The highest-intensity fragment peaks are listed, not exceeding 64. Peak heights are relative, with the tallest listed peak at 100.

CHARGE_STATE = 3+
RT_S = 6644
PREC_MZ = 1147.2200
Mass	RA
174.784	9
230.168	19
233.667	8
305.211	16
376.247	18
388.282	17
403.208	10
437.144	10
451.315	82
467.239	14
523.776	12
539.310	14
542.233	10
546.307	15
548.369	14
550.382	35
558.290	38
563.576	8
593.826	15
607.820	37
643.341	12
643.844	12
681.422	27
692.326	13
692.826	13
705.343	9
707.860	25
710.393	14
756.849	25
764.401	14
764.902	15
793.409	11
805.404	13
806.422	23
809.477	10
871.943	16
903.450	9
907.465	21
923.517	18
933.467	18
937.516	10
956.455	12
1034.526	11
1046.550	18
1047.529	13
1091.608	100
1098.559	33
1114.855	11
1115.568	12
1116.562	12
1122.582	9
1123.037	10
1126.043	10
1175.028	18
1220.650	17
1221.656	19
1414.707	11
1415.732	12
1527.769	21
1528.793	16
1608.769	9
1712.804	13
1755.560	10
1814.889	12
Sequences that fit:
1. (+304.21)-AYHEQLS(+79.97)VAEITNAC(+57.02)FEPANQMVK(+304.21) selected as M+1 | 0.90
Elemental formula: C135[13C]14H235N34[15N]4O48PS2
Explained intensity: 66%
Precursor neutral mass: 3438.638 Da (M+1 peak)
Matched peaks:
  1091.608 y7
  451.315 y1
  558.290 b7-H3PO4²⁺
  607.820 b8-H3PO4²⁺
  550.382 y2
  681.422 y3
  756.849 b10²⁺
  707.860 b10-H3PO4²⁺
  907.465 b14-H3PO4²⁺
  1221.656 y8 isotope
  923.517 y5
  933.467 b5
  376.247 b1
  1046.550 b6
  1220.650 y8
  305.211 whole tag
  871.943 b13-H3PO4²⁺
  764.902 b11-H3PO4²⁺ isotope
  546.307 y7²⁺
  539.310 b2
  467.239 b5²⁺
  764.401 b11-H3PO4²⁺
  692.826 b9²⁺ isotope
  805.404 b4
  692.326 b9²⁺
  643.844 b9-H3PO4²⁺ isotope
  643.341 b9-H3PO4²⁺
  523.776 b6²⁺
  956.455 b14²⁺
  1115.568 b7-H3PO4
  1414.707 b10-H3PO4
  542.233 internal PANQM
  437.144 internal C(+57.02)FE
  403.208 b4²⁺
  809.477 y4

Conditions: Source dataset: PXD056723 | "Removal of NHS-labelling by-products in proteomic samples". The study's record names Homo sapiens and Bos taurus. Recorded for this sample: strain: Expi293; material: cell line tryptic peptides; treatment: pooled quench conditions; extract: phosphopeptide enriched (Zr IMAC); pooled channels: Tris, hydroxylamine, methylamine quench. The enzyme used for digestion was trypsin. Mass spectrometer Orbitrap Ascend, fragmentation HCD.